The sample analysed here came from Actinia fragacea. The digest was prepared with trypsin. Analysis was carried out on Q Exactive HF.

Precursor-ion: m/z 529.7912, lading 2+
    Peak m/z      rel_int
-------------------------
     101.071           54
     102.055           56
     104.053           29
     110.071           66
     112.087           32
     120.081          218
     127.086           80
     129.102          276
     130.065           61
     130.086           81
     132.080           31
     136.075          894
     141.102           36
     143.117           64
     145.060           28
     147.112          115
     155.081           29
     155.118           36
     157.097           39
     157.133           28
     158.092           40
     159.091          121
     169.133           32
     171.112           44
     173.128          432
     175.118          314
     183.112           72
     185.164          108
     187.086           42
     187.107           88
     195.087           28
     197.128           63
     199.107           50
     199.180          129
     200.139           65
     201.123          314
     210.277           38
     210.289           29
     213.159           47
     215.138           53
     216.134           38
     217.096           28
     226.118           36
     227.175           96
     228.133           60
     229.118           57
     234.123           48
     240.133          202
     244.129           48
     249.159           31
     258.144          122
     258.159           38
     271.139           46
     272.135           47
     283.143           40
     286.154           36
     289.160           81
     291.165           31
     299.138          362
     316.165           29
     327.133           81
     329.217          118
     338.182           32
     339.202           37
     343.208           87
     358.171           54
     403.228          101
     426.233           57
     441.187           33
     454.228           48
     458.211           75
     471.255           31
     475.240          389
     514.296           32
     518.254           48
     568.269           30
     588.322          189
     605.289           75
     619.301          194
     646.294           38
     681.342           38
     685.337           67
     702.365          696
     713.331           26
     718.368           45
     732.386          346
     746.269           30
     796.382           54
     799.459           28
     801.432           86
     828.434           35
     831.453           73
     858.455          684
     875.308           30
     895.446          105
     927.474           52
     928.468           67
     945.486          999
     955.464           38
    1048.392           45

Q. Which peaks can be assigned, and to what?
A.
175.12 → y1 +R
289.16 → y2 +N
475.24 → y3 +W
588.32 → y4 +I
702.37 → y5 +N
801.43 → y6 +V
858.46 → y7 +G
945.49 → y8 +S
201.12 → b2 +IS
258.14 → b3 +G
471.26 → b5 +VN
158.09 → y1-NH3
272.14 → y2-NH3
458.21 → y3-NH3
286.15 → y4-NH3(2+)
685.34 → y5-NH3
927.47 → y8-H2O
928.47 → y8-NH3
183.11 → b2-H2O
240.13 → b3-H2O
339.20 → b4-H2O
454.23 → b5-NH3
173.13 → a2
129.10 → int. GV-CO
145.06 → int. SG
157.10 → int. GV
200.14 → int. NI-CO
226.12 → int. SGV-H2O
228.13 → int. NI
244.13 → int. SGV
271.14 → int. GVN
358.17 → int. SGVN
112.09 → imm(R-NH3)
159.09 → imm(W)

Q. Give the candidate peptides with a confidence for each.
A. ISGVNIWNR
Certainty: 99%
Probably mixed in: YYLTDLDR/2 at m/z 529.76, with b2 327.13, y3 403.23, y4 518.25, y5 619.30, y6 732.39, y7 895.45